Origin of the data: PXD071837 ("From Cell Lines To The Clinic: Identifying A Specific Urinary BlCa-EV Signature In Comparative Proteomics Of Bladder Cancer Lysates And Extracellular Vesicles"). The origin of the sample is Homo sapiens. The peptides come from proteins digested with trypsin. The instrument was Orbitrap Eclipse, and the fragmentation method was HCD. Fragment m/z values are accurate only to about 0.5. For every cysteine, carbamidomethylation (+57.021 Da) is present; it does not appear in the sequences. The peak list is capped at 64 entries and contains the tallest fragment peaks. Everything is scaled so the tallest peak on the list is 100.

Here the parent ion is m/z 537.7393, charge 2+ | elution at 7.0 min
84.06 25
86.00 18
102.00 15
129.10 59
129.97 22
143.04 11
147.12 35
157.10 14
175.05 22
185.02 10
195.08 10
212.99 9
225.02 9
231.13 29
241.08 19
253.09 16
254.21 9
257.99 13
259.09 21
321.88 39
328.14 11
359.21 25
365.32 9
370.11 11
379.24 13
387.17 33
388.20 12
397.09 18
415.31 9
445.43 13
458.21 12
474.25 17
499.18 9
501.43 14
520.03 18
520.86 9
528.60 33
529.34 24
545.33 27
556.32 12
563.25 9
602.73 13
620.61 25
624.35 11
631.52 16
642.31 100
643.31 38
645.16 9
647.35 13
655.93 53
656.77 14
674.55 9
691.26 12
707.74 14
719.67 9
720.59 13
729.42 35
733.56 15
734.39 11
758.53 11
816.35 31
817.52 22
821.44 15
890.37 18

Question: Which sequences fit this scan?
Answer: EESSPSAPDR
Match confidence: high, 99%

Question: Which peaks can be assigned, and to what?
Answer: 175.05 y1 | 387.17 y3 | 458.21 y4 | 545.33 y5 | 642.31 y6 | 321.88 y6++ | 729.42 y7 | 365.32 y7++ | 816.35 y8 | 259.09 b2 | 157.10 y1-H2O | 241.08 b2-H2O | 328.14 b3-H2O | 102.00 a1 | 231.13 a2 | 528.60 precursor-H2O++ | 388.20 y3 M+1 | 643.31 y6 M+1

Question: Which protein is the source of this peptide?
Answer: EF-hand calcium-binding domain-containing protein 4B (CRACR2A, Q9BSW2), residues 535 to 544.

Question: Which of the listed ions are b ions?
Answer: b2.